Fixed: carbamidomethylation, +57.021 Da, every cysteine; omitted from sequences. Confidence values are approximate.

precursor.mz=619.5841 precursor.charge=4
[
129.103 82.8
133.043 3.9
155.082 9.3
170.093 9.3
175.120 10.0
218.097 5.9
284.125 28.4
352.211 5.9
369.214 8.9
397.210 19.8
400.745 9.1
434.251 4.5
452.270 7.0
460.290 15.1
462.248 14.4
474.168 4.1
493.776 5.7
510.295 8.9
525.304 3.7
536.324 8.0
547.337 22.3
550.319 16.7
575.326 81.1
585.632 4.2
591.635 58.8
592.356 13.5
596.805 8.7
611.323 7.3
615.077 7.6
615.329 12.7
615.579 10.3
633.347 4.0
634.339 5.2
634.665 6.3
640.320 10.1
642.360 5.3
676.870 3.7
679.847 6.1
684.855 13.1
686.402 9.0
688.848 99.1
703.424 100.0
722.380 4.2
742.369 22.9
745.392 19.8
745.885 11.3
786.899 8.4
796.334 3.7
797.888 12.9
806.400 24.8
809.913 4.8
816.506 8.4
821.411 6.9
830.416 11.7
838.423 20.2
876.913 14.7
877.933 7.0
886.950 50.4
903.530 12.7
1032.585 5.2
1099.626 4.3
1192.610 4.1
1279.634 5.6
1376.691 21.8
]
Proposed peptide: RYAALKPGELPSCESLKDTIAR (confidence 99%)
PTMs: only the fixed ones; Molecular formula: C107H179N31O34S; Calculated mass: 2474.2951 Da; Precursor mass error: +4.9 ppm; Share of listed intensity explained: 73%; Bonds covered: 16 of 21; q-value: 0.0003; Source protein: Phosphoglycerate mutase (PGAM2, A0A6J0UGJ9); Residues: 141-162; Species: Pogona vitticeps; Precursor neutral mass: 2474.307 Da
Ion assignments: y1 175.120, y4 460.290, y7 816.506, y8 903.530, y8 2+ 452.270, y9 1032.585, y10 1192.610, y10 2+ 596.805, y11 1279.634, y11 2+ 640.320, y12 1376.691, y12 2+ 688.848, y13 2+ 745.392, y14 2+ 809.913, y15 2+ 838.423, b4 462.248, b5 575.326, b6 703.424, b7 2+ 400.745, b9 2+ 493.776, b10 1099.626, b10 2+ 550.319, b12 2+ 642.360, b13 2+ 722.380, b14 2+ 786.899, b15 2+ 830.416, b16 2+ 886.950, b16 3+ 591.635, b17 3+ 634.339, y12-H2O 2+ 679.847, b6-NH3 686.402, b15-H2O 2+ 821.411, a4 434.251, a5 547.337, parent-H2O 4+ 615.077, parent-NH3 4+ 615.329, int(PG) 155.082, int(PGE) 284.125, int(PGEL) 397.210, int(PSCE) 474.168, imm. C(cam) 133.043, parent-NH3 4+ isotope 615.579

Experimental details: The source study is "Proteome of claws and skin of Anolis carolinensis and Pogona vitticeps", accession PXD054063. Species in the dataset: Anolis carolinensis and Pogona vitticeps. The sample: material: back skin. Cleavage enzyme: trypsin. Peptides were fragmented with HCD and the spectra were recorded on Orbitrap Exploris 480.